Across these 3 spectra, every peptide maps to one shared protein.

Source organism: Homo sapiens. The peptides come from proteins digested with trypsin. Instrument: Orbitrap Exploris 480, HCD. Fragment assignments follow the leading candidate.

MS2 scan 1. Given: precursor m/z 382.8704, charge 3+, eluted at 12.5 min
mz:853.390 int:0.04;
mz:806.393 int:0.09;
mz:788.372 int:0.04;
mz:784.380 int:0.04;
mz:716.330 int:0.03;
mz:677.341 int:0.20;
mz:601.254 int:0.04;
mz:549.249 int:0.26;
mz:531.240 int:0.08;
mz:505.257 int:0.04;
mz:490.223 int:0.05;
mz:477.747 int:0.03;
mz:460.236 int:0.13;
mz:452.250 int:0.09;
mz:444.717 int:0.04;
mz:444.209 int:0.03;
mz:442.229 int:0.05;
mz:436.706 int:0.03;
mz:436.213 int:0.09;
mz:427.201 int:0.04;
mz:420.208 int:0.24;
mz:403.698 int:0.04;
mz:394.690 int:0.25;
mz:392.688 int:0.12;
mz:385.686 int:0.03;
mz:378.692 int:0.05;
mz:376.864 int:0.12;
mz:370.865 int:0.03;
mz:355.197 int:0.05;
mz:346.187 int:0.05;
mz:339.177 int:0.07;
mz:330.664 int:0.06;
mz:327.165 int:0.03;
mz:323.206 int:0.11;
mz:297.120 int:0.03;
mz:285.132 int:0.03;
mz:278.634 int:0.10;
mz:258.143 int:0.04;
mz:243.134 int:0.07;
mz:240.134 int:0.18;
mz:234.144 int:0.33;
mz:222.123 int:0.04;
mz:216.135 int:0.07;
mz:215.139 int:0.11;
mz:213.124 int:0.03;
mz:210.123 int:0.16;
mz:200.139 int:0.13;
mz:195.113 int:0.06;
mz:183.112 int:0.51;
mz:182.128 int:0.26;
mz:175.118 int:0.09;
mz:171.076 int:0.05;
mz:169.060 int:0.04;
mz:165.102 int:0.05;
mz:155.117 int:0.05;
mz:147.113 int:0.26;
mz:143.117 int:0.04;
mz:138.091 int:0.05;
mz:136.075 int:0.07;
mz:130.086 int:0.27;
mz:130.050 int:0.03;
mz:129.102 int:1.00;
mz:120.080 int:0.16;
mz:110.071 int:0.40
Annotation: y1-H2O 129.10; y1-NH3 130.09; y1 147.11; a2 200.14; b2-H2O 210.12; internal LE-CO 215.14; y2-H2O 216.14; y2 234.14; internal EK-H2O 240.13; internal LE 243.13; internal EK 258.14; b3-H2O 323.21; y6-NH3++ 330.66; y6++ 339.18; b6-H2O++ 355.20; prec-H2O+++ 376.86; y7-H2O++ 394.69; y7++ 403.70; y4 420.21; internal EKEG 444.21; b4-H2O 452.25; y8++ 460.24; y5-H2O 531.24; y5 549.25; y6 677.34; y7-H2O 788.37; y7 806.39
Proposed peptide: QVLEKEGESK
Assignment confidence: very high, 99%

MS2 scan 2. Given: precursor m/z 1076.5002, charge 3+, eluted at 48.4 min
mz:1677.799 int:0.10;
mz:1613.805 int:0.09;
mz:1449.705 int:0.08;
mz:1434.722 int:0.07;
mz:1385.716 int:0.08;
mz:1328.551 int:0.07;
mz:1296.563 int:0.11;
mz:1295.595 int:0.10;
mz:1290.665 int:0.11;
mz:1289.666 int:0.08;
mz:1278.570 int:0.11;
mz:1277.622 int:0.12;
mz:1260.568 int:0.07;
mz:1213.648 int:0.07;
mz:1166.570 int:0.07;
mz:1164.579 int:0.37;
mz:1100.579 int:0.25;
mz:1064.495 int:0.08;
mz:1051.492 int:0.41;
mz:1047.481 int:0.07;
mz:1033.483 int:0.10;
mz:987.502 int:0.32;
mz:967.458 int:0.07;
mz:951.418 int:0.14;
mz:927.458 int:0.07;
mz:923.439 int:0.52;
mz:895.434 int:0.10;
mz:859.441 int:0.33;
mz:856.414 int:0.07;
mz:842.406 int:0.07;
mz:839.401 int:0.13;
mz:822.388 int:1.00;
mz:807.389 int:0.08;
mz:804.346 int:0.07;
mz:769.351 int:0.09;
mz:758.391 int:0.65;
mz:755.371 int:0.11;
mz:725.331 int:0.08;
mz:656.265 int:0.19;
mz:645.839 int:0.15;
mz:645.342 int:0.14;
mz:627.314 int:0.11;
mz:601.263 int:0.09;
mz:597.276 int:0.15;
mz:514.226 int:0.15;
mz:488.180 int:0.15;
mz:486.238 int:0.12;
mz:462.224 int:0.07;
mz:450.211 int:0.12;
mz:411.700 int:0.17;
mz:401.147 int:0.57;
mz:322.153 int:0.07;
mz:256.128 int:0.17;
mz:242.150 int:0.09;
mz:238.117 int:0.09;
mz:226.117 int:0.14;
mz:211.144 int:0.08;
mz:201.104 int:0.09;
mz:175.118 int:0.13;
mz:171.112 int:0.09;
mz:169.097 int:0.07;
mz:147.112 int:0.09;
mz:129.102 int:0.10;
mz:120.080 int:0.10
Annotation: imm. F 120.08; internal PA 169.10; b2 171.11; y1 175.12; internal PQ 226.12; internal SPA-H2O 238.12; internal LQ 242.15; internal SPA 256.13; y2 322.15; internal PMGD 401.15; y6++ 411.70; y3 450.21; y7++ 462.22; y4 597.28; internal PMGDIL 627.31; y5 725.33; y6-CH4SO 758.39; b9 804.35; y6 822.39; y14++ 839.40; y7-CH4SO 859.44; y7 923.44; b10 951.42; y8-CH4SO 987.50; y8-H2O 1033.48; b11-NH3 1047.48; y8 1051.49; b11 1064.50; y9-CH4SO 1100.58; y9 1164.58; b14-NH3 1278.57; b14 1295.60; y12-CH4SO 1385.72; y12 1449.71; y14-CH4SO 1613.81; y14 1677.80
Proposed peptide: VASSSSGNNFLSGSPASPMGDILQTPQFQM[+15.9949]R
Assignment confidence: very high, 99%

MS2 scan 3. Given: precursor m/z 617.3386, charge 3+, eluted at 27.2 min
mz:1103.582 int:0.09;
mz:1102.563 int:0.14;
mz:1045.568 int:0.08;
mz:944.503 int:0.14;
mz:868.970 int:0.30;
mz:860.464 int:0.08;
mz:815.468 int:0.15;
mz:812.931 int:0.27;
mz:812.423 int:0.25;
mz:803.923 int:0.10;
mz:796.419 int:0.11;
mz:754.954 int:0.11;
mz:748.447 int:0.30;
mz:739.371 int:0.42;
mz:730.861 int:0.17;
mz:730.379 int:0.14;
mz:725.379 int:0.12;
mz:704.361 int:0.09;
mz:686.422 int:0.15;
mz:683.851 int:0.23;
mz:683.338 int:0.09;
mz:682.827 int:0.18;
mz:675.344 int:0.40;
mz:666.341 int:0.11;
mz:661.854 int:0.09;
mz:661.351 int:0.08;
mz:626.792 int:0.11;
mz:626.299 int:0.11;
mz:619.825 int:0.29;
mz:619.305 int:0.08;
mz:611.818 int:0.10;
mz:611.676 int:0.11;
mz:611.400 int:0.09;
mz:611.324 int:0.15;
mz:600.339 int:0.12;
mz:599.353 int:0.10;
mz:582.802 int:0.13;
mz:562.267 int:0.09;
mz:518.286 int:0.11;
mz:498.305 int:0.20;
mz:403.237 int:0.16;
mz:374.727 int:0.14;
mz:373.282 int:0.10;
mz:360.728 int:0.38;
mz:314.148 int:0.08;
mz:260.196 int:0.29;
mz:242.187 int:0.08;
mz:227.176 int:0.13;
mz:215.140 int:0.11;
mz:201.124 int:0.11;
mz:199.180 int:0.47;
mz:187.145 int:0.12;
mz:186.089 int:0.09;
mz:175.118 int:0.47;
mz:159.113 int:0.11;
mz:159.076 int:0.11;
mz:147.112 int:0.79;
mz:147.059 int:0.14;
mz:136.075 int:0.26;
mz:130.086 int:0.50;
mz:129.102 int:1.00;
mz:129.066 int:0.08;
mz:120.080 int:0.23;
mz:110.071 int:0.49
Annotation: imm. H 110.07; y1-H2O 129.10; y1-NH3 130.09; y1 147.11; internal GT 159.08; internal GQ 186.09; y3++ 187.15; a2 199.18; b2 227.18; y2-H2O 242.19; y2 260.20; internal GQQ 314.15; y3 373.28; b6++ 374.73; b7++ 403.24; b4 498.31; b9++ 518.29; b10++ 582.80; b11++ 611.32; prec-NH3+++ 611.68; b12-H2O++ 666.34; b12++ 675.34; y6 686.42; b13-H2O++ 730.38; b13-NH3++ 730.86; b13++ 739.37; b6 748.45; y14-NH3++ 803.92; y14++ 812.42; y14++ M+1 812.93; y7 815.47; y15-NH3++ 860.46; y15++ 868.97; y8 944.50; y9 1045.57; y10 1102.56
Proposed peptide: IIDRIHGTEEGQQILK
Assignment confidence: very high, 99%

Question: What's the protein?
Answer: Nuclear mitotic apparatus protein 1 (NUMA1, Q14980).